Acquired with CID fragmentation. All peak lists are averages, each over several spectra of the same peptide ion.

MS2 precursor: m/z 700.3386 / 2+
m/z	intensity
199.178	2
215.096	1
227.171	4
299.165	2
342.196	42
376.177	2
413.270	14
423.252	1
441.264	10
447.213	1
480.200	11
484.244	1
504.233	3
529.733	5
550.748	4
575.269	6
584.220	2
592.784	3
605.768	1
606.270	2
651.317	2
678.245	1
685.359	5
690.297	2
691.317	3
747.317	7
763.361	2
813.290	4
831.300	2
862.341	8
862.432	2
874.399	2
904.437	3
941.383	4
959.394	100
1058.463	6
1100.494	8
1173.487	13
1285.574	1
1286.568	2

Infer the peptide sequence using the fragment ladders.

Given a precursor m/z of 700.3386 and a charge of 2+, the neutral mass equals 1398.663 Da.

y ladder (C-terminus first), start = water + proton (19.018):
y? 376.177: +357.159 = a gap of unknown composition
y? 447.213: +71.036 = A
y? 504.233: +57.020 = G
y? 575.269: +71.036 = A
y? 690.297: +115.028 = D
y? 747.317: +57.020 = G
y? 862.341: +115.024 = D
y? 959.394: +97.053 = P
y? 1058.463: +99.069 = V
y? 1173.487: +115.024 = D
y? 1286.568: +113.081 = L/I
Last y ion to MH+: 113.10 = L/I

Series: b; read from: N-terminus; start: a proton (1.007):
b2 227.171: +226.164 = possibly L/I + L/I
b3 342.196: +115.025 = D
b4 441.264: +99.068 = V

Partial sequence: LLDVPDGDAGA[357.159]. Leu and Ile weigh the same, so both are written L.

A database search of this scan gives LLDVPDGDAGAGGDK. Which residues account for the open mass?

- GGDK: calculated 357.165, observed 357.159
The whole peptide comes to 1398.663 Da, against 1398.663 measured.

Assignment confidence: firm
Matched peaks:
| m/z | ion |
|---|---|
| 199.178 | a2 |
| 215.096 | int. DV |
| 227.171 | b2 |
| 342.196 | b3 |
| 376.177 | y4 |
| 413.270 | a4 |
| 423.252 | b4-H2O |
| 441.264 | b4 |
| 447.213 | y5 |
| 480.200 | y11++ |
| 504.233 | y6 |
| 529.733 | y12++ |
| 575.269 | y7 |
| 690.297 | y8 |
| 691.317 | precursor-H2O++ |
| 747.317 | y9 |
| 862.341 | y10 |
| 941.383 | y11-H2O |
| 959.394 | y11 |
| 1058.463 | y12 |
| 1173.487 | y13 |
| 1286.568 | y14 |